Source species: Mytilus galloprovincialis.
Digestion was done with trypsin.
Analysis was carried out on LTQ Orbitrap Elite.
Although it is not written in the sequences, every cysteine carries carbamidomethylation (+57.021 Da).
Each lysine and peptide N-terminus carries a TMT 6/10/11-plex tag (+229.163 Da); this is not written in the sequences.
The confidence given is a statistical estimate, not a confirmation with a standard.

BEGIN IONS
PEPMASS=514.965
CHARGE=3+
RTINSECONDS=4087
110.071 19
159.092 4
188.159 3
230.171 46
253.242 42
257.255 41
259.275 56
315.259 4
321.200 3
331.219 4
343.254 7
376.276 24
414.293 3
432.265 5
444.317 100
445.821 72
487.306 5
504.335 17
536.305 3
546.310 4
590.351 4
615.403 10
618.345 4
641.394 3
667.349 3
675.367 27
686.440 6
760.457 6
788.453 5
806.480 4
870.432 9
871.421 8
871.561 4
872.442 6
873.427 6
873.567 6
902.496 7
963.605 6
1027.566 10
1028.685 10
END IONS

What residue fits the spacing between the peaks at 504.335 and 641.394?
For a gap of 137.059, the match is histidine (H), with residue mass 137.059.

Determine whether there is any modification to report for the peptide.
No, nothing to report.

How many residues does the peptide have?
Length: 9 residues.

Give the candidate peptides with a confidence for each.
TTWGINHQK
Confidence: near certain, 99%

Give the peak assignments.
110.071 imm. H
159.092 imm. W
230.171 intact tag
321.200 y3^2
331.219 b1
376.276 y1
432.265 b2
487.306 y2-NH3
504.335 y2
590.351 a3
618.345 b3
641.394 y3
675.367 b4
760.457 a5
788.453 b5
902.496 b6

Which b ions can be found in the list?
b1, b2, b3, b4, b5 and b6.

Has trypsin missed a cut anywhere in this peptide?
None were missed.